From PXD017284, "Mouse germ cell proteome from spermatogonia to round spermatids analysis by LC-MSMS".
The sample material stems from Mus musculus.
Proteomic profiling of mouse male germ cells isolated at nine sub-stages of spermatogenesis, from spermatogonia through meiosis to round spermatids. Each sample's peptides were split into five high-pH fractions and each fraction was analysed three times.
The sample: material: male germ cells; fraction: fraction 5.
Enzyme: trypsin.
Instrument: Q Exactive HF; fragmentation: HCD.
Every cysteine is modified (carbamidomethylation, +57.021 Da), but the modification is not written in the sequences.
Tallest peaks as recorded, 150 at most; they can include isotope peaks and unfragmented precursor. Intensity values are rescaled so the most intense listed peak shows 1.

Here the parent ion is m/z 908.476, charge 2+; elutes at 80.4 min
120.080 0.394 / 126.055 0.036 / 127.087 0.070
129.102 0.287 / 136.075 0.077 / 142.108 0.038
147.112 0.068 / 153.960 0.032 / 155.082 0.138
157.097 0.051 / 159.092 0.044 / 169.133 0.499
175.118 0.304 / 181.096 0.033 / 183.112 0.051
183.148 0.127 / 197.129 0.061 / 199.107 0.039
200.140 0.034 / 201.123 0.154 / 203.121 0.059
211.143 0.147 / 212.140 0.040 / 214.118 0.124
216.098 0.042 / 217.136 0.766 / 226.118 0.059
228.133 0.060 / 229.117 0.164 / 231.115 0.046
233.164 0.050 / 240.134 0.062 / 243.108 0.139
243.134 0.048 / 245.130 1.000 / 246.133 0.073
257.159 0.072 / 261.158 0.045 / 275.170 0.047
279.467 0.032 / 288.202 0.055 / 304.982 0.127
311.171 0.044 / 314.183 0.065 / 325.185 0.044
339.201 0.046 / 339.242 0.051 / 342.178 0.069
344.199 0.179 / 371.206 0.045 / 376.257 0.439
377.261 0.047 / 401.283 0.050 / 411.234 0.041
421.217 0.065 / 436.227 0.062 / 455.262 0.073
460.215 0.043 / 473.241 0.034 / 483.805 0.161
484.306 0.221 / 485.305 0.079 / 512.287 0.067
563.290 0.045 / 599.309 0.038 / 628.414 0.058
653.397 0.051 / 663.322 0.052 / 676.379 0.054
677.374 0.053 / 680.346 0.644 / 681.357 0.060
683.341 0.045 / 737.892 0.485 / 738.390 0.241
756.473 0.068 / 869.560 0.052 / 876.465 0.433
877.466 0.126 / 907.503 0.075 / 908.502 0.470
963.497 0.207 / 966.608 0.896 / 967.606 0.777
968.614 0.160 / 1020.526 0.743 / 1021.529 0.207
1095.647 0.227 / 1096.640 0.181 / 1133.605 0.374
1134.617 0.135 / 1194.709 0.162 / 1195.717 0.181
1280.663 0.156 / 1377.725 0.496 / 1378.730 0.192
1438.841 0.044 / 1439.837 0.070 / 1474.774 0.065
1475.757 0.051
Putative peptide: VGGAGPPFLGSPVPFGGFR
Confidence: 0.99
Also possible: none close
PTMs: none | Calculated monoisotopic mass: 1814.9468 Da | Matched intensity: 40% | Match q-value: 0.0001 | From protein: Pygopus 2 (Pygo2, Q80V76) | Location: 87-105 | Protein's organism: Mus musculus
Peaks accounted for: 1020.526 is y10 | 680.346 is y6 | 1377.725 is y13 | 737.892 is y14^2 | 876.465 is y8 | 120.080 is immonium F | 1133.605 is y11 | 175.118 is y1 | 129.102 is a2 | 738.390 is y14^2 iso1 | 963.497 is y9 | 1021.529 is y10 iso1 | 1378.730 is y13 iso1 | 1280.663 is y12 | 243.108 is internal-GGAG | 1134.617 is y11 iso1 | 877.466 is y8 iso1 | 214.118 is b3 | 455.262 is internal-PPFL | 342.178 is b5 | 512.287 is internal-PPFLG | 421.217 is b6-18 | 314.183 is a5 | 1474.774 is y14 | 436.227 is y4 | 226.118 is internal-AGP | 663.322 is y6-17 | 157.097 is b2 | 683.341 is b8 | 473.241 is y9-18^2